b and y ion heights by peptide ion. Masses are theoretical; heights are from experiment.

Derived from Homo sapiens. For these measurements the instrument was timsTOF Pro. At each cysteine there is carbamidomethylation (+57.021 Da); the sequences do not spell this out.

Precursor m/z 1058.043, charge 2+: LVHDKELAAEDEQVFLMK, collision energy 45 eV
637.37(100%) [y5] 835.47(89%) [b7] 391.24(76%) [y3] 593.34(67%) [b5] 538.31(63%) [y4] 765.43(60%) [y6] 1280.62(50%) [y11] 722.38(42%) [b6] 1221.61(33%) [b11] 906.50(25%) [b8]
977.54(25%) [b9] 1106.58(25%) [b10] 1209.58(25%) [y10] 1393.70(15%) [y12] 1138.54(14%) [y9] 465.25(13%) [b4] 350.22(12%) [b3] 894.48(12%) [y7] 1650.84(12%) [y14]

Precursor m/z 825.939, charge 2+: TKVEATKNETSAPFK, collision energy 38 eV
391.23(100%) [y3] 294.18(48%) [y2] 650.35(47%) [y6] 893.44(40%) [y8] 458.26(39%) [b4] 462.27(35%) [y4] 529.30(29%) [b5] 1260.64(27%) [b12] 779.39(27%) [y7] 1189.61(25%) [b11]
329.22(25%) [b3] 630.35(25%) [b6] 1193.62(22%) [y11] 230.15(20%) [b2] 758.44(19%) [b7] 1102.57(18%) [b10] 1122.58(16%) [y10] 549.30(14%) [y5] 1001.53(12%) [b9] 872.48(11%) [b8]
1322.66(11%) [y12] 1021.53(5%) [y9]

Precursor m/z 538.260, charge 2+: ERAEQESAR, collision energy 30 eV
901.40(100%) [b8] 743.33(96%) [b6] 486.23(73%) [b4] 462.23(70%) [y4] 719.33(49%) [y6] 614.29(34%) [b5] 946.47(18%) [y8] 590.29(14%) [y5] 790.37(14%) [y7]

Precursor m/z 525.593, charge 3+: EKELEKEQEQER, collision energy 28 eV
659.32(100%) [y10^2] 561.26(75%) [y4] 818.36(68%) [y6] 689.32(62%) [y5] 473.73(56%) [y7^2] 594.80(53%) [y9^2] 946.46(40%) [y7] 387.19(33%) [b3] 432.22(30%) [y3] 538.25(28%) [y8^2]
629.31(25%) [b5] 723.37(25%) [y11^2] 1075.50(17%) [y8] 258.14(15%) [b2] 304.16(13%) [y2] 500.27(9%) [b4]

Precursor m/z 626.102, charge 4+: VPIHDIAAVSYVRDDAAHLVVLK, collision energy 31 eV
571.42(100%) [y5] 562.30(97%) [b5] 746.42(96%) [b7] 861.94(68%) [b16^2] 458.33(60%) [y4] 914.01(60%) [y17^2] 390.26(58%) [y7^2] 483.29(55%) [y9^2] 793.44(51%) [y14^2] 425.78(47%) [y8^2]
878.49(47%) [y16^2] 1022.53(44%) [b19^2] 965.99(38%) [b18^2] 354.74(33%) [y6^2] 897.46(30%) [b17^2] 668.39(29%) [y12^2] 826.43(28%) [b15^2] 618.86(25%) [y11^2] 768.91(24%) [b14^2] 817.46(24%) [b8]
916.53(22%) [b9] 675.38(21%) [b6] 447.27(16%) [b4] 359.27(12%) [y3] 708.48(12%) [y6] 1003.56(12%) [b10] 1028.07(11%) [y19^2] 260.20(10%) [y2] 502.28(10%) [b10^2] 842.97(10%) [y15^2]

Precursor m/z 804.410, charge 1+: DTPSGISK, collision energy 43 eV
571.27(100%) [b6] 458.19(71%) [b5] 689.38(43%) [y7] 314.13(42%) [b3] 401.17(42%) [b4] 658.30(38%) [b7] 234.14(33%) [y2] 491.28(25%) [y5]